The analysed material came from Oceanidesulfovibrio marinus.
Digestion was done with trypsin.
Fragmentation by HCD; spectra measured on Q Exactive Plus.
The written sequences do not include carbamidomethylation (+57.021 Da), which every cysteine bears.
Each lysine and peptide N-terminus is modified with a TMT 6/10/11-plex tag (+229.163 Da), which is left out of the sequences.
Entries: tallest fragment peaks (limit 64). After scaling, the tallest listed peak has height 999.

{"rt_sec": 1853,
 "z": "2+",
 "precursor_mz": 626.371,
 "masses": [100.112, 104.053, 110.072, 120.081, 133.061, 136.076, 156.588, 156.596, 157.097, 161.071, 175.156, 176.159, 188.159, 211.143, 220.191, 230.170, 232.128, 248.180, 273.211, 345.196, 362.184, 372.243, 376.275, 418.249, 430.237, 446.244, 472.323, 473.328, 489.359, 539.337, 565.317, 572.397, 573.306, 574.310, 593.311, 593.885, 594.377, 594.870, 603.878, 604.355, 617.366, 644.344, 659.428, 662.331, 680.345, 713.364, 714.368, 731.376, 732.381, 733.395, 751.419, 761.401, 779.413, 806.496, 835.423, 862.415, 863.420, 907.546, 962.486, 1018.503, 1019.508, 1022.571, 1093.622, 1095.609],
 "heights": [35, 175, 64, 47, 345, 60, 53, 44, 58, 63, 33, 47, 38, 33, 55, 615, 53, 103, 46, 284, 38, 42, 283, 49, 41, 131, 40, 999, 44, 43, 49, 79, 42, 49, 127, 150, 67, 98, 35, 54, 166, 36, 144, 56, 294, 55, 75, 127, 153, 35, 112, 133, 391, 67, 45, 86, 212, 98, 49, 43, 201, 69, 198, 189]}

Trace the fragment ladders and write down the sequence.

Given a precursor m/z of 626.371 and a charge of 2+, the neutral mass equals 1250.727 Da.

The y-ion series, read from the C-terminus, with a start of 19.018 (water plus a proton):
y1 376.275: +357.257 = K(+229.16)
y2 473.328: +97.053 = P
y3 572.397: +99.069 = V
y4 659.428: +87.031 = S
y5 806.496: +147.068 = F
y6 907.546: +101.050 = T
From the last y ion to the whole peptide (MH+): 344.19 = D with the terminal +229.16

b series read N-terminus first; origin at a proton (1.007):
b1 345.196: +344.189 = D with the terminal +229.16
b2 446.244: +101.048 = T
b3 593.311: +147.067 = F
b4 680.345: +87.034 = S
b5 779.413: +99.068 = V
Whole peptide (MH+, less water) minus the last b ion: 454.31 = possibly K(+229.16) + P

It matches DTFSVPK, which is 1250.728 Da by calculation.

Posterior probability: 99%
Annotation:
376.275 → y1
473.328 → y2
572.397 → y3
659.428 → y4
806.496 → y5
907.546 → y6
345.196 → b1
446.244 → b2
593.311 → b3
680.345 → b4
779.413 → b5
662.331 → b4-H2O
761.401 → b5-H2O
418.249 → a2
565.317 → a3
751.419 → a5
617.366 → parent-H2O++
120.081 → imm(F)
230.170 → tag ion